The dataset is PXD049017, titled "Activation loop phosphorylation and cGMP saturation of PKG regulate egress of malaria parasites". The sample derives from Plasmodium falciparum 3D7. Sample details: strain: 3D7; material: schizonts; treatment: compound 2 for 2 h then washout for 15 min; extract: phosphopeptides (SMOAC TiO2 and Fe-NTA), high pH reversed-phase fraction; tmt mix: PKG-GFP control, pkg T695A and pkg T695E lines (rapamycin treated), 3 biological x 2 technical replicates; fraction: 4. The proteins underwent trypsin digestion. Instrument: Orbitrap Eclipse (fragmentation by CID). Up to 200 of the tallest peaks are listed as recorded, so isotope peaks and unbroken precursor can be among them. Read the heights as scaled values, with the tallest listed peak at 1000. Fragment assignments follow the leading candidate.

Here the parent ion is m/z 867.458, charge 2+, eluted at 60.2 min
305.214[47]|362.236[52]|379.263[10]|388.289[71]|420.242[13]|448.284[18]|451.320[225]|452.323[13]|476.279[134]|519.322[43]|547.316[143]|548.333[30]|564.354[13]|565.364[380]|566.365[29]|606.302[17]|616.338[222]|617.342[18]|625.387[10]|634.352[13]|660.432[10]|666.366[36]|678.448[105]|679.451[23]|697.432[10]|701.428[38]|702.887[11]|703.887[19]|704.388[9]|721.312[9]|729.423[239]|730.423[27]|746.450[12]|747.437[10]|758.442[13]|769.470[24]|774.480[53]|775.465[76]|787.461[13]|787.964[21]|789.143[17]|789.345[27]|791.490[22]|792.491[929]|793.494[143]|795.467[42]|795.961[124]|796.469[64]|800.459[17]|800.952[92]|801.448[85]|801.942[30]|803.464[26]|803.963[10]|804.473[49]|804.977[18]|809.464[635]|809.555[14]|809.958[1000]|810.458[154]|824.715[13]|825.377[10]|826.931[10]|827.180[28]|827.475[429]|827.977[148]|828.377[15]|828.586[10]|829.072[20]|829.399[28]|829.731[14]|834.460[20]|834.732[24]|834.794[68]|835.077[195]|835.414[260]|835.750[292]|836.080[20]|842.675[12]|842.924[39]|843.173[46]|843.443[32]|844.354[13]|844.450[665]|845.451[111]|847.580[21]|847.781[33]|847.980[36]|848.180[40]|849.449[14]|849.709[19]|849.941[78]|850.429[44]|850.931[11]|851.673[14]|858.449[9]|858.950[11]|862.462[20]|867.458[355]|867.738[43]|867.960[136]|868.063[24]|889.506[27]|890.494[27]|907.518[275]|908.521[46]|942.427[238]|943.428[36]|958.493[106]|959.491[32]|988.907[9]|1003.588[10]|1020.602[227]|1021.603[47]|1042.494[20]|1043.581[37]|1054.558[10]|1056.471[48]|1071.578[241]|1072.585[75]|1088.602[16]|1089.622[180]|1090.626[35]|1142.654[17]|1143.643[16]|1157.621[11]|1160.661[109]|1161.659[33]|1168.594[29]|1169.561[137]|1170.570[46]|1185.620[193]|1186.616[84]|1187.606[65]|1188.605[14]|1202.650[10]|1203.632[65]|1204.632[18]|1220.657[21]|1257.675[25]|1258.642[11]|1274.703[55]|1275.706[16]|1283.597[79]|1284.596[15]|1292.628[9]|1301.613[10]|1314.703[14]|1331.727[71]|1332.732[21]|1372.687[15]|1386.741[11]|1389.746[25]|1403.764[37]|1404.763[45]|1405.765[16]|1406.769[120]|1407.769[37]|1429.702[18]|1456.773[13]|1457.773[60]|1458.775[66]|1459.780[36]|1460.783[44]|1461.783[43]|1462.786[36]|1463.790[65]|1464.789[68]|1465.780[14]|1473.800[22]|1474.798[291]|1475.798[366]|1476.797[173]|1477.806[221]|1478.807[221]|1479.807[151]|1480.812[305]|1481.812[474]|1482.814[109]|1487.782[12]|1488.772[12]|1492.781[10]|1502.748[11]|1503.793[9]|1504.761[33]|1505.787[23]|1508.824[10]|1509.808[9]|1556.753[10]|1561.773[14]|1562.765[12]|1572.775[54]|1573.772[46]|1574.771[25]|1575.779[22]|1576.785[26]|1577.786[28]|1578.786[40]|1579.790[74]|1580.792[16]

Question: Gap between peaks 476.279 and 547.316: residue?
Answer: Gap of 71.037 observed, consistent with residue mass 71.037 for alanine (A).

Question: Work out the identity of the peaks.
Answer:
451.320	y(1) +K[+304.2071]
565.364	y(2) +N
678.448	y(3) +I
792.491	y(4) +N
907.518	y(5) +D
1020.602	y(6) +I
1258.642	y(8) +AS[+79.9663]
1372.687	y(9) +N
362.236	b(1) +[+304.2071]-G
476.279	b(2) +N
547.316	b(3) +A
942.427	b(6) +S[+79.9663]ID
1056.471	b(7) +N
1169.561	b(8) +I
1283.597	b(9) +N
548.333	y(2)-NH3
774.480	y(4)-H2O
775.465	y(4)-NH3
889.506	y(5)-H2O
890.494	y(5)-NH3
1089.622	y(7)-H3PO4
1160.661	y(8)-H3PO4
1274.703	y(9)-H3PO4
616.338	b(4)-H3PO4
729.423	b(5)-H3PO4
844.450	b(6)-H3PO4
958.493	b(7)-H3PO4
1071.578	b(8)-H3PO4
1185.620	b(9)-H3PO4
448.284	a(2)
519.322	a(3)
858.449	precursor-H2O^2
858.950	precursor-NH3^2
867.458	precursor^2
305.214	cleaved tag
452.323	y(1) M+1
566.365	y(2) M+1
617.342	b(4)-H3PO4 M+1
679.451	y(3) M+1
730.423	b(5)-H3PO4 M+1
793.494	y(4) M+1
845.451	b(6)-H3PO4 M+1
867.960	precursor^2 M+1
908.521	y(5) M+1
943.428	b(6) M+1
959.491	b(7)-H3PO4 M+1
1021.603	y(6) M+1
1072.585	b(8)-H3PO4 M+1
1090.626	y(7)-H3PO4 M+1
1161.659	y(8)-H3PO4 M+1
1170.570	b(8) M+1
1186.616	b(9)-H3PO4 M+1
1275.706	y(9)-H3PO4 M+1
1284.596	b(9) M+1

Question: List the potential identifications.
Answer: [+304.2071]-GNAS[+79.9663]IDNINK[+304.2071]
Estimated probability: 99%
Other possibilities: none in contention

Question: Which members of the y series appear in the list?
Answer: y1, y2, y3, y4, y5, y6, y8 and y9.

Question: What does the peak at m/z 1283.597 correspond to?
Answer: Identity of m/z 1283.597: b(9) - the first 9 residues (GNASIDNIN), charge 1+.

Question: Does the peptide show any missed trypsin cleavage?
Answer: No missed cleavages.